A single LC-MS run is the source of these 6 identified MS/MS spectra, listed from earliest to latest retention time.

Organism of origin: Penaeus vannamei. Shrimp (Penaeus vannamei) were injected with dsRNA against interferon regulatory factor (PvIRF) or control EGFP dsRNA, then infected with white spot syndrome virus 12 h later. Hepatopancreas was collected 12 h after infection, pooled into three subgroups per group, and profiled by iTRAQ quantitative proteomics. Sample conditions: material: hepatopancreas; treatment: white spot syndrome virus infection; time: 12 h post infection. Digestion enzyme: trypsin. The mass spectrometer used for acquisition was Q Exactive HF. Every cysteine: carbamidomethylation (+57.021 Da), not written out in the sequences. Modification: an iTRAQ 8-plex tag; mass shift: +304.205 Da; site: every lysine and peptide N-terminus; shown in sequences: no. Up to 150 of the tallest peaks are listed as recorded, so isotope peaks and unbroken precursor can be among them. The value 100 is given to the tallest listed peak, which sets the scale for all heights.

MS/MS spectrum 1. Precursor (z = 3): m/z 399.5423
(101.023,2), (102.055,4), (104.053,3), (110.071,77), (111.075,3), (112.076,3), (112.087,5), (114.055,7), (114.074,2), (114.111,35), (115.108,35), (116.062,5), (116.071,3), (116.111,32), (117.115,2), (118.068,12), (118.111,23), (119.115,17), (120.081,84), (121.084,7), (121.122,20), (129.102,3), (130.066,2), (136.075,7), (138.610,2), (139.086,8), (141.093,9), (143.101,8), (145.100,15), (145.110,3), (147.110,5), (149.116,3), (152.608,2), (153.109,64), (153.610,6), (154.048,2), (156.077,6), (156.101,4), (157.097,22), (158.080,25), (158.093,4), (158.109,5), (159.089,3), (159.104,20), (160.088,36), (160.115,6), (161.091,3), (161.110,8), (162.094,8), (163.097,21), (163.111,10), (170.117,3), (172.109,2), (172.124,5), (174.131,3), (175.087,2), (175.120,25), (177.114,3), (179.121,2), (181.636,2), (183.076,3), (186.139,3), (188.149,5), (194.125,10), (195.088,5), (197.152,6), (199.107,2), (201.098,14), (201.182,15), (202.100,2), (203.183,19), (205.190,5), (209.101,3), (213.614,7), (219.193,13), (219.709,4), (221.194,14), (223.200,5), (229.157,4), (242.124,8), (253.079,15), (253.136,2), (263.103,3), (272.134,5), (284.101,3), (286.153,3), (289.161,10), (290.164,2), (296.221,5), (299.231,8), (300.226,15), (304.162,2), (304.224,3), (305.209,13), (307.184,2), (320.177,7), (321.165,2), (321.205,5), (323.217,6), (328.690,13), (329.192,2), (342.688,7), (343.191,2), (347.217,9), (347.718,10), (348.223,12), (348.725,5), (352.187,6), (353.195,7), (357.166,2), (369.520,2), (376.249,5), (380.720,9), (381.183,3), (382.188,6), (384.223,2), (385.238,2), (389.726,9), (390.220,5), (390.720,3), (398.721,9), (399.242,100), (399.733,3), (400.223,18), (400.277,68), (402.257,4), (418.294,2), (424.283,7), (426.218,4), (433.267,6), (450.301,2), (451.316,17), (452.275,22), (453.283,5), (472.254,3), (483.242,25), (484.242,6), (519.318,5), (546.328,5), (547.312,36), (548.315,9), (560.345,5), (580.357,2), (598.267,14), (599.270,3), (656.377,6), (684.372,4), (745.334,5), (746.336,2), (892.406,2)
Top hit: FFDGHNR
How sure: confident, 99%
Modifications: only the fixed ones
Chemical formula: C47[13C]7H77N16[15N]O14
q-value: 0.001
Source protein: RCC1-like domain-containing protein (C7M84_020022, A0A423SDC0)
Taxon: Penaeus vannamei
Ions assigned: Imm-H 110.071, Imm-H+i 111.075, Imm-R-NH3 112.087, tag reporter 114.111, tag reporter 115.108, tag reporter 116.111, tag reporter 117.115, tag reporter 118.111, tag reporter 119.115, tag reporter 121.122, y1-NH3 158.093, y1 175.120, y3^2 213.614, y4^2 242.124, y2-NH3 272.134, y2 289.161, y2+i 290.164, intact tag 305.209, a1 424.283, y3 426.218, b1 452.275, b1+i 453.283, y4 483.242, y4+i 484.242, y5 598.267, y5+i 599.270, y6 745.334, y6+i 746.336

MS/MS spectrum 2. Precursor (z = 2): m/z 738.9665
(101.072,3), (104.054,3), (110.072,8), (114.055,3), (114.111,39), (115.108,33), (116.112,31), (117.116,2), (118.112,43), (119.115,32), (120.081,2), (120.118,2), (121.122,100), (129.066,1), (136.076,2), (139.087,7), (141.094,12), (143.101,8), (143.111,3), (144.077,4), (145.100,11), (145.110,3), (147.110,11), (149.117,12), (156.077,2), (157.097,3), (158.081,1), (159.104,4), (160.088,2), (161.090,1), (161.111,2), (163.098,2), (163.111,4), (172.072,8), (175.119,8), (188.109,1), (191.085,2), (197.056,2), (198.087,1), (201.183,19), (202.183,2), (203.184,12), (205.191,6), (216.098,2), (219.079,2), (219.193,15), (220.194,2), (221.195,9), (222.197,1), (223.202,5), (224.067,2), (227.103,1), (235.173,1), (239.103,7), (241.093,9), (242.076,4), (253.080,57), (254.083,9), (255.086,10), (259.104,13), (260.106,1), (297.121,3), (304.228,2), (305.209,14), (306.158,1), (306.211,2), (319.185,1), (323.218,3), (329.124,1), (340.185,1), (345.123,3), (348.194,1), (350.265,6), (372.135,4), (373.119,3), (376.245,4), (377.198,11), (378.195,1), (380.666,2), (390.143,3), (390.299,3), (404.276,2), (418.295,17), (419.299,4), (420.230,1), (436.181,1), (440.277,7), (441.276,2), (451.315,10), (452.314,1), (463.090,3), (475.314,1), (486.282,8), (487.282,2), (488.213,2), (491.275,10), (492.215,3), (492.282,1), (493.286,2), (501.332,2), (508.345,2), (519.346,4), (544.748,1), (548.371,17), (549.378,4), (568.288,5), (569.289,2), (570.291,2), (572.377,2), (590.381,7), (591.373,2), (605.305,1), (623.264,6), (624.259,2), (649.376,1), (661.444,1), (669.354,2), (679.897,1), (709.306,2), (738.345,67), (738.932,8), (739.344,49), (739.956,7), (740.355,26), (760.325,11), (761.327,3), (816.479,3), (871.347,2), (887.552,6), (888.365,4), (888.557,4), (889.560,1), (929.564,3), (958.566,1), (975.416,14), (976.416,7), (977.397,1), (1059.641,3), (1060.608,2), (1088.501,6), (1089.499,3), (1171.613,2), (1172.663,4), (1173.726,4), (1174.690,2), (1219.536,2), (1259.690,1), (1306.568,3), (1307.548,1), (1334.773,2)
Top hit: ITAPELPK
How sure: fairly confident, 90%
Modifications: only the fixed ones
Chemical formula: C54[13C]14H117N15[15N]2O18
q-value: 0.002
Source protein: Putative spectrin beta chain, non-erythrocytic 2 isoform X1 (C7M84_022168, A0A423U7J3)
Taxon: Penaeus vannamei
Ions assigned: tag reporter 114.111, tag reporter 115.108, tag reporter 116.112, tag reporter 117.116, tag reporter 118.112, tag reporter 119.115, tag reporter 120.118, tag reporter 121.122, a1 390.299, b1 418.295, b1+i 419.299, y1 451.315, y1+i 452.314, b2-H2O 501.332, b2 519.346, y2 548.371, y2+i 549.378, b3-H2O 572.377, b3 590.381, y3 661.444, b5 816.479, y5 887.552, y5+i 888.557, y5+2i 889.560, b6 929.564, y7 1059.641

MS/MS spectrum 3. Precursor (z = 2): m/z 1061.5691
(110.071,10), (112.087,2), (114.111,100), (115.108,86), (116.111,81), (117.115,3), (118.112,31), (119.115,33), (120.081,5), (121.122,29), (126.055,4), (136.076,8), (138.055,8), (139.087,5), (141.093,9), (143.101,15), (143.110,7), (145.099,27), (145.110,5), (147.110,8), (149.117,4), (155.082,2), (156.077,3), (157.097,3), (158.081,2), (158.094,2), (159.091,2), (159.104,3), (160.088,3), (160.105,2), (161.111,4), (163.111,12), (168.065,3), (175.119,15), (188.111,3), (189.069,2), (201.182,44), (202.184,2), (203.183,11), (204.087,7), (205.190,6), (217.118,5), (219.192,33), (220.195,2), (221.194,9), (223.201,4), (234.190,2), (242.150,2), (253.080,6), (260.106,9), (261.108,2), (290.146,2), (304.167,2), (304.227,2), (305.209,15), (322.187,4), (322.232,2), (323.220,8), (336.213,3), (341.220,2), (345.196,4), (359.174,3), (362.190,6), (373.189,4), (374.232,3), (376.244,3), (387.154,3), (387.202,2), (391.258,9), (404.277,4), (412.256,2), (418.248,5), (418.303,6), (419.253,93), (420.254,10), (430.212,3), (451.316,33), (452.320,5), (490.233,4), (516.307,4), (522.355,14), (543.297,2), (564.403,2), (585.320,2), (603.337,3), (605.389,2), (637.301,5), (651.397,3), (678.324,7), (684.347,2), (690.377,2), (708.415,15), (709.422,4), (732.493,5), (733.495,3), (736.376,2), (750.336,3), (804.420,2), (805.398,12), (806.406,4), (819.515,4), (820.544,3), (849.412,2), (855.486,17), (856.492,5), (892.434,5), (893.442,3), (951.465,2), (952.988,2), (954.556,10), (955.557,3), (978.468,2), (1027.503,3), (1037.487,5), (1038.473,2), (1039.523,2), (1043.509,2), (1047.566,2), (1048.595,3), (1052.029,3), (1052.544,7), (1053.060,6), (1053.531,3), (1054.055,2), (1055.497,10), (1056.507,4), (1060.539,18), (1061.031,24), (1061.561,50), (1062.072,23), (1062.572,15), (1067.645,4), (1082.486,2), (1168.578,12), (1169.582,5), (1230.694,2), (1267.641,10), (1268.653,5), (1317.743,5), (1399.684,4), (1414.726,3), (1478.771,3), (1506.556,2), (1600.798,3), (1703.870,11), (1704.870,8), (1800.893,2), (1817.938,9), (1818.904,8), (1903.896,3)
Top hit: NPSSDSYIVFGEAK
How sure: confident, 99%
Modifications: only the fixed ones
Chemical formula: C81[13C]14H148N22[15N]2O30
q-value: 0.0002
Source protein: Nascent polypeptide-associated complex alpha (C7M84_020412, A0A3R7LXD0)
Taxon: Penaeus vannamei
Ions assigned: tag reporter 114.111, tag reporter 115.108, tag reporter 116.111, tag reporter 117.115, tag reporter 118.112, tag reporter 119.115, tag reporter 121.122, Imm-Y 136.076, VFG internal 304.167, intact tag 305.209, a1 391.258, b1 419.253, b1+i 420.254, y1 451.316, y1+i 452.320, b2 516.307, y2 522.355, b3-H2O 585.320, b3 603.337, y3 651.397, b4 690.377, y4 708.415, y4+i 709.422, b5 805.398, b5+i 806.406, y5 855.486, y5+i 856.492, b6 892.434, b6+i 893.442, y6 954.556, y6+i 955.557, a7 1027.503, b7-H2O 1037.487, b7-NH3 1038.473, prec-H2O^2 1052.544, prec-NH3^2 1053.060, b7 1055.497, b7+i 1056.507, prec^2 1061.561, prec^2+i 1062.072, prec^2+2i 1062.572, y7 1067.645, b8 1168.578, b8+i 1169.582, y8 1230.694, b9 1267.641, b9+i 1268.653, y9 1317.743, b10 1414.726, b12 1600.798, y13 1703.870, y13+i 1704.870

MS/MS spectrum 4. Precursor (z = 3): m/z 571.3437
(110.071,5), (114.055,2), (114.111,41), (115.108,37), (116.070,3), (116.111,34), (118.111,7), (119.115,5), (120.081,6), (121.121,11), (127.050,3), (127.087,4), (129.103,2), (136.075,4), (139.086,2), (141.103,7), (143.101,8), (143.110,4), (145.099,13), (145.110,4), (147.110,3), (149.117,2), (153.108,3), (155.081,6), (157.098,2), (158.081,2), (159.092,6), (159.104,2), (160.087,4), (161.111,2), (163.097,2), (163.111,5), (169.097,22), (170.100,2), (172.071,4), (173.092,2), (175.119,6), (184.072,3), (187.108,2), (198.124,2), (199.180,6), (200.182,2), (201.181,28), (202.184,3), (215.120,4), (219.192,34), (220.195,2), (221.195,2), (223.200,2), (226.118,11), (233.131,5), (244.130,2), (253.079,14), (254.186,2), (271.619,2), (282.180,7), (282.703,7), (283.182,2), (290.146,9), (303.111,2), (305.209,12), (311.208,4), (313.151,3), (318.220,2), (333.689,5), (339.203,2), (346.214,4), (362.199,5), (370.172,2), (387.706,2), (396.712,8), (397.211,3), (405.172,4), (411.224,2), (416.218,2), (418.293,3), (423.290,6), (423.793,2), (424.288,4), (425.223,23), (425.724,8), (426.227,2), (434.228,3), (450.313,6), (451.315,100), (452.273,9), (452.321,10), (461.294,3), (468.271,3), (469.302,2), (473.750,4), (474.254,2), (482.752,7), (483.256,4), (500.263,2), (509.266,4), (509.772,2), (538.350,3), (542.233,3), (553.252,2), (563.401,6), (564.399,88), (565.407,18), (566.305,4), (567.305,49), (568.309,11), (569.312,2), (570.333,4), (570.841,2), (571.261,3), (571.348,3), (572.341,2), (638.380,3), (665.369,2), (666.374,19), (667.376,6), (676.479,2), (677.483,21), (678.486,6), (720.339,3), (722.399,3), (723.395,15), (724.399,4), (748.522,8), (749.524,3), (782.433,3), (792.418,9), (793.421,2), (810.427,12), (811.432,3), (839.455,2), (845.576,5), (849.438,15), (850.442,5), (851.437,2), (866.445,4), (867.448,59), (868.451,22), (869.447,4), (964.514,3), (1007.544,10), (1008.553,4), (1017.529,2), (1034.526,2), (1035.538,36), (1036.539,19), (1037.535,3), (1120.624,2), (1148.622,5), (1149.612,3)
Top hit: FDVGSGPAIIK
How sure: confident, 99%
Modifications: only the fixed ones
Chemical formula: C65[13C]14H130N18[15N]2O21
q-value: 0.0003
Source protein: Putative basement membrane-specific heparan sulfate proteoglycan core protein isoform X11 (C7M84_005268, A0A3R7SUV3)
Taxon: Penaeus vannamei
Ions assigned: tag reporter 114.111, tag reporter 115.108, tag reporter 116.111, tag reporter 118.111, tag reporter 119.115, tag reporter 121.121, GP-CO internal 127.087, VG-CO internal 129.103, PA-CO internal 141.103, GP internal 155.081, VG internal 157.098, PA internal 169.097, PA internal+i 170.100, GPA internal 226.118, VGS internal 244.130, PAI internal 282.180, y2^2 282.703, PAI internal+i 283.182, intact tag 305.209, SGPA internal 313.151, GPAI internal 339.203, y5^2 423.290, y5^2+i 423.793, a1 424.288, y1 451.315, y1+i 452.321, y2 564.399, y2+i 565.407, b2 567.305, b2+i 568.309, b2+2i 569.312, a3 638.380, b3 666.374, b3+i 667.376, y3 677.483, y3+i 678.486, b4 723.395, b4+i 724.399, y4 748.522, y4+i 749.524, a5 782.433, b5-H2O 792.418, b5-H2O+i 793.421, b5 810.427, b5+i 811.432, a6 839.455, y5 845.576, b6-H2O 849.438, b6-H2O+i 850.442, b6 867.448, b6+i 868.451, b6+2i 869.447, a8 1007.544, a8+i 1008.553, b8-H2O 1017.529, b8 1035.538, b8+i 1036.539, b8+2i 1037.535, a9 1120.624, b9 1148.622

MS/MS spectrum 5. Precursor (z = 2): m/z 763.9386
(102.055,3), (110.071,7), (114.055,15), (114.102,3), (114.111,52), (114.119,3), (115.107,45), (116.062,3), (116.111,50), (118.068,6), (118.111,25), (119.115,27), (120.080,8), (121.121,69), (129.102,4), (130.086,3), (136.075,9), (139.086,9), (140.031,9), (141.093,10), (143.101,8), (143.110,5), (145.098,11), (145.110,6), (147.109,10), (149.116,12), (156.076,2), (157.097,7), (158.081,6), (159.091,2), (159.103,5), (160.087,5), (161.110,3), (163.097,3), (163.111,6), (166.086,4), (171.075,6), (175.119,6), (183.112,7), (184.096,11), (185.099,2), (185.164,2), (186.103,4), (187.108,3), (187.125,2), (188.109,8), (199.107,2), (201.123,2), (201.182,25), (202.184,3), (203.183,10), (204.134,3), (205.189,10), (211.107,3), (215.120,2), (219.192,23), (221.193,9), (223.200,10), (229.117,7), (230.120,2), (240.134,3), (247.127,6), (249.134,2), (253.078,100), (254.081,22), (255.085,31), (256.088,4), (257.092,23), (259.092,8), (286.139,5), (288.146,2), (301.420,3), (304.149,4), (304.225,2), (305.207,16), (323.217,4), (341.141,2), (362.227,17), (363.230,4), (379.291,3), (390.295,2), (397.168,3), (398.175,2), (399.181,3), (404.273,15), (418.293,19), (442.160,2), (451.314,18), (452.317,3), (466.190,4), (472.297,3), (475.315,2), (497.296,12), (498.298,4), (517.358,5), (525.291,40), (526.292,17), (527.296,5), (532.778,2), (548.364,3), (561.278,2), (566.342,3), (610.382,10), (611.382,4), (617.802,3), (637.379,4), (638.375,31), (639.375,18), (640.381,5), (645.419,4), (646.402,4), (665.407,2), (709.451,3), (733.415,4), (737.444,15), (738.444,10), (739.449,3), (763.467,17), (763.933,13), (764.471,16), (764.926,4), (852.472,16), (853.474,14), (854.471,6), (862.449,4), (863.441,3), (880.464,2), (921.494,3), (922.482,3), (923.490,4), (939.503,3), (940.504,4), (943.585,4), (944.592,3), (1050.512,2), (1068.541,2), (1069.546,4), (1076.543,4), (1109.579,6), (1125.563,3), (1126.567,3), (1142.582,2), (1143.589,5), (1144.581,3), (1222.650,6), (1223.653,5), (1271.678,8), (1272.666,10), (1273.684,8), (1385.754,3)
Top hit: LWEEVDK
How sure: fairly confident, 90%
Modifications: only the fixed ones
Chemical formula: C56[13C]14H111N15[15N]2O20
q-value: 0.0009
Source protein: Putative trichohyalin (C7M84_009001, A0A3R7NFB2)
Taxon: Penaeus vannamei
Ions assigned: Imm-E 102.055, tag reporter 114.102, tag reporter 114.111, tag reporter 114.119, tag reporter 115.107, tag reporter 116.111, tag reporter 118.111, tag reporter 119.115, tag reporter 121.121, Imm-W 159.091, a1 390.295, b1 418.293, y1 451.314, y1+i 452.317, y2 566.342, y3 665.407, b3 733.415, prec^2 763.933, b4 862.449, y5 923.490, b6 1076.543, y6 1109.579

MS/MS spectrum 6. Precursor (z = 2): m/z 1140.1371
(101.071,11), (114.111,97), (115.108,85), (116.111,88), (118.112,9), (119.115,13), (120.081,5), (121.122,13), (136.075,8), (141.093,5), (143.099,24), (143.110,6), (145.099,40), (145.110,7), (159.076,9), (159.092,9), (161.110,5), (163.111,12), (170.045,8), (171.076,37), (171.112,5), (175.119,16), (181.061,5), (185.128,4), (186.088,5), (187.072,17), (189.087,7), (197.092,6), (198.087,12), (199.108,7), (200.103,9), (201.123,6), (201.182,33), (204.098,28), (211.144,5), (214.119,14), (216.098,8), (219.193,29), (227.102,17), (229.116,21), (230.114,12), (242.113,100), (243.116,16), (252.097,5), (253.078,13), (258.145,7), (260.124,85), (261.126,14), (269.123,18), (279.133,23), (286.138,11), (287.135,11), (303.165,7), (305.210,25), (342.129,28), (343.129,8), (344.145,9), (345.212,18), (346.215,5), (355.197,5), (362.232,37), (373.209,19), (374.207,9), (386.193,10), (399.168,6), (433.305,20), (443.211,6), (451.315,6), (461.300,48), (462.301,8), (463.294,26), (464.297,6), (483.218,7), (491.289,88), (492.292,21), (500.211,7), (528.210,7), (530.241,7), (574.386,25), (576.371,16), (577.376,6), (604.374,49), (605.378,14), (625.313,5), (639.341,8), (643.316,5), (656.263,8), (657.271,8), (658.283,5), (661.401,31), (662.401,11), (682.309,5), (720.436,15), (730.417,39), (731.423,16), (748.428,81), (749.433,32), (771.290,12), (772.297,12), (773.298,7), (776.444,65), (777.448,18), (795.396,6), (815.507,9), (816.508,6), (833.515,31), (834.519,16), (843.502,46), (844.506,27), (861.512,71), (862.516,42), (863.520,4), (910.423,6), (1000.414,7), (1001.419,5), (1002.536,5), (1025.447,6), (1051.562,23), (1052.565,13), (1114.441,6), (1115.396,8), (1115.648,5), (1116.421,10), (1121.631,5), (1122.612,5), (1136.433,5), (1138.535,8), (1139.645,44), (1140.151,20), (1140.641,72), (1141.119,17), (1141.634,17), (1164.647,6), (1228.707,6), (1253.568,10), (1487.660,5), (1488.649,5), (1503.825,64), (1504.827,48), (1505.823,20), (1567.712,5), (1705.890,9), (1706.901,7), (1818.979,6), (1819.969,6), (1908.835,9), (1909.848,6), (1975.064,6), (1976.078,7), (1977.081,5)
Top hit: GVISDPELLPVTSMTFLR
How sure: fairly confident, 90%
Modifications: only the fixed ones
Chemical formula: C96[13C]7H171N24[15N]O30S
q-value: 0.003
Source protein: Neurexin-4 (C7M84_022468, A0A423U6L7)
Taxon: Penaeus vannamei
Ions assigned: tag reporter 114.111, tag reporter 115.108, tag reporter 116.111, tag reporter 118.112, tag reporter 119.115, tag reporter 121.122, y1 175.119, intact tag 305.210, b1 362.232, a2 433.305, b2 461.300, b2+i 462.301, b3 574.386, b5 776.444, b5+i 777.448, b7 1002.536, y9 1051.562, y9+i 1052.565, y10 1164.647, b9 1228.707, y13 1503.825, y13+i 1504.827, y13+2i 1505.823, y15 1705.890, y15+i 1706.901, y16 1818.979, y16+i 1819.969